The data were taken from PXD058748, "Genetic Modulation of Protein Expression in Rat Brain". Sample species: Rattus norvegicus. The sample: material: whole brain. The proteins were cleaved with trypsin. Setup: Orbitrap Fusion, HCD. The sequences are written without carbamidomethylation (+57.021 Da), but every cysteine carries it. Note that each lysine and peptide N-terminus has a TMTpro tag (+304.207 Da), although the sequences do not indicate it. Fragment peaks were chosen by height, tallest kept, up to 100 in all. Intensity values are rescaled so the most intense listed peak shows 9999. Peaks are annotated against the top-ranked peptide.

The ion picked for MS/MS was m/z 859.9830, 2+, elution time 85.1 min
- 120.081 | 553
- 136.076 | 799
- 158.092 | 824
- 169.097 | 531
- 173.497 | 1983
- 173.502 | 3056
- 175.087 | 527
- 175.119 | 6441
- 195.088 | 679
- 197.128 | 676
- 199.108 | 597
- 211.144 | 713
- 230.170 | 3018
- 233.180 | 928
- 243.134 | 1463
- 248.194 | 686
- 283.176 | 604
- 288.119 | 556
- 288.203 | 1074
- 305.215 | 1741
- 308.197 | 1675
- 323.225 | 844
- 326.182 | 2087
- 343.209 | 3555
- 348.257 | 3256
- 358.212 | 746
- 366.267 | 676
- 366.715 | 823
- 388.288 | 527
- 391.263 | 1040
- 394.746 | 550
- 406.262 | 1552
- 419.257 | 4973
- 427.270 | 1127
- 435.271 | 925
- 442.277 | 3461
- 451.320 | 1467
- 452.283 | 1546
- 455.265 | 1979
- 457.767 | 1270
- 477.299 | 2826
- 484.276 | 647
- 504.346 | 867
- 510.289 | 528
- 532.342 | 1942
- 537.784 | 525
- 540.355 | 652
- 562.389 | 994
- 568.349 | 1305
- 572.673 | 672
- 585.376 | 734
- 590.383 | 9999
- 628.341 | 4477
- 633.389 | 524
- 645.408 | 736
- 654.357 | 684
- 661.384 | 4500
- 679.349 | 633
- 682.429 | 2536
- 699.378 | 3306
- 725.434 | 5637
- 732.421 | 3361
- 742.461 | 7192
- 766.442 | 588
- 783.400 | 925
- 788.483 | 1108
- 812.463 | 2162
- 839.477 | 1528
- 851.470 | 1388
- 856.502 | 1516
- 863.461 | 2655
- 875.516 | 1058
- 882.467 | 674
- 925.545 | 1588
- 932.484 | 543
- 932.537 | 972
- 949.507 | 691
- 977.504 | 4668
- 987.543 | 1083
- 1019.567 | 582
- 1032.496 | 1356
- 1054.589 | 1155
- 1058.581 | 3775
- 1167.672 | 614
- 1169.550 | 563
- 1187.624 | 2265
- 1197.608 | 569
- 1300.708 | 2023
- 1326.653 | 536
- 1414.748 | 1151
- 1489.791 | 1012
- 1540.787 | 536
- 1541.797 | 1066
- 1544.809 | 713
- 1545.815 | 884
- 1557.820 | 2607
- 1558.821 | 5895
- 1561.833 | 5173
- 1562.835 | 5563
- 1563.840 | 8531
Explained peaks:
y1: 175.119
y2: 288.203
y3: 435.271
y5: 645.408
y6: 742.461
y7: 856.502
y8: 987.543
y9: 1058.581
y10: 1187.624
y11: 1300.708
b1: 419.257
b2: 532.342
b3: 661.384
b4: 732.421
b5: 863.461
b6: 977.504
y1-NH3: 158.092
y6-NH3: 725.434
y7-NH3: 839.477
b10-NH3: 1414.748
a1: 391.263
a2: 504.346
a3: 633.389
a6: 949.507
precursor-NH3^2: 851.470
internal-PPL: 308.197
internal-PLF: 358.212
internal-PPLF: 455.265
internal-PPLFL: 568.349
imm(F): 120.081
tag ion: 305.215
Interpretation: NLEAMNPPLFLR, 0.99
Mods: only the fixed ones; Formula: C72[13C]7H128N18[15N]2O20S; From protein: Ubiquitin conjugation factor E4 A (Ube4a, Q6P7A2); Observed mass: 1717.951 Da; Stretches of unproven order: P8-L9